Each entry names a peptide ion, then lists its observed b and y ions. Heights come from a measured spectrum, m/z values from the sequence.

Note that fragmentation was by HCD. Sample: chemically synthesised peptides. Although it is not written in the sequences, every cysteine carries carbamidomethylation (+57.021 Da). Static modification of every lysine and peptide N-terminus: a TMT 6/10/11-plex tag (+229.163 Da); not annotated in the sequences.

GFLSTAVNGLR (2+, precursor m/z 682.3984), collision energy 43
175.119  100 y1;
287.192  59 b1;
288.203  10 y2;
345.224  19 y3;
434.260  68 b2;
459.267  11 y4;
539.306  2 y10²⁺;
547.344  36 b3;
558.336  6 y5;
629.373  13 y6;
634.376  32 b4;
730.421  12 y7;
735.424  45 b5;
806.461  53 b6;
817.453  23 y8;
905.529  14 b7;
930.537  15 y9;
1019.572  10 b8;
1076.594  8 b9;
1077.605  11 y10

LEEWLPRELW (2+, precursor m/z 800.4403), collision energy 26
205.097  9 y1;
343.254  33 b1;
472.297  37 b2;
577.332  15 b7²⁺;
601.339  43 b3;
641.853  25 b8²⁺;
698.395  55 b9²⁺;
700.378  44 y5;
787.419  36 b4;
813.462  16 y6;
900.503  100 b5;
999.541  46 y7;
1128.584  24 y8;
1257.626  35 y9

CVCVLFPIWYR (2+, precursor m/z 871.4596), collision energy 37
175.119  67 y1;
338.182  17 y2;
390.201  100 b1;
489.269  34 b2;
524.262  17 y3;
649.300  65 b3;
734.398  36 y5;
748.368  76 b4;
861.452  92 b5;
881.467  20 y6;
994.551  23 y7;
1008.521  59 b6;
1093.619  10 y8;
1218.658  10 b8;
1253.650  23 y9;
1352.718  17 y10

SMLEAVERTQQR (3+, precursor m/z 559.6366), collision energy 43
175.119  95 y1;
303.178  11 y2;
317.202  30 b1;
344.696  25 y5²⁺;
409.217  3 y6²⁺;
431.236  13 y3;
448.243  80 b2;
494.270  44 y8²⁺;
532.284  37 y4;
558.791  7 y9²⁺;
561.327  71 b3;
573.313  10 b8²⁺;
615.333  15 y10²⁺;
680.854  7 y11²⁺;
687.866  8 b10²⁺;
688.385  6 y5;
690.369  100 b4;
751.895  13 b11²⁺;
761.406  89 b5;
860.475  9 b6;
989.518  5 b7

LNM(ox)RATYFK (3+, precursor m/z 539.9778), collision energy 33
376.276  60 y1;
380.720  40 b4²⁺;
457.297  20 b2;
507.800  40 y6²⁺;
523.344  100 y2;
686.407  40 y3;
787.455  20 y4

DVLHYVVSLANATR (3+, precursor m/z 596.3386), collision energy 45
175.119  12 y1;
276.167  2 y2;
345.197  20 b1;
347.204  4 y3;
347.708  42 b4²⁺;
429.240  7 b5²⁺;
444.266  47 b2;
461.247  3 y4;
478.774  2 b6²⁺;
532.284  8 y5;
557.350  100 b3;
645.368  4 y6;
694.409  13 b4;
732.400  13 y7;
831.468  13 y8;
930.537  6 y9;
1093.600  2 y10

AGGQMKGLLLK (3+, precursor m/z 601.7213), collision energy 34
301.207  46 b1;
358.229  10 b2;
376.276  74 y1;
415.250  11 b3;
489.360  55 y2;
516.307  70 b6²⁺;
543.309  18 b4;
544.818  42 b7²⁺;
565.407  33 y6²⁺;
630.928  24 y7²⁺;
657.902  100 b9²⁺;
674.349  10 b5;
694.957  10 y8²⁺;
714.444  47 b10²⁺;
715.528  8 y4;
723.468  35 y9²⁺;
751.978  60 y10²⁺;
772.549  35 y5

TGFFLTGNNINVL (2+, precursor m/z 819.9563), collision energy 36
132.102  2 y1;
231.170  9 y2;
331.218  9 b1;
388.239  8 b2;
535.308  41 b3;
682.376  95 b4;
795.460  100 b5;
896.508  43 b6;
953.529  27 b7;
1067.572  31 b8;
1181.615  55 b9;
1294.699  5 b10;
1408.742  3 b11

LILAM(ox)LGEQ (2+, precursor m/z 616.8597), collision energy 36
147.076  94 y1;
276.119  3 y2;
333.140  2 y3;
343.254  22 b1;
446.225  2 y4;
456.338  31 b2;
569.422  47 b3;
640.460  100 b4;
787.495  60 b5;
900.579  9 b6;
957.600  9 b7;
1086.643  6 b8

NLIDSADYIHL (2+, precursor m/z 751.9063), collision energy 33
269.161  100 y2;
344.213  6 b1;
382.245  7 y3;
457.297  10 b2;
545.308  5 y4;
570.381  14 b3;
685.408  20 b4;
686.359  14 b10²⁺;
772.440  6 b5;
818.404  3 y7;
843.477  6 b6;
958.504  58 b7;
1121.568  51 b8;
1234.652  36 b9

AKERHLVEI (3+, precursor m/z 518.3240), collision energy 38
132.102  43 y1;
261.145  11 y2;
301.207  11 b1;
329.736  7 b2²⁺;
394.258  43 b3²⁺;
472.308  79 b4²⁺;
540.838  46 b5²⁺;
597.380  100 b6²⁺;
610.356  18 y5;
626.882  14 y8²⁺;
646.914  71 b7²⁺;
711.435  82 b8²⁺;
766.457  21 y6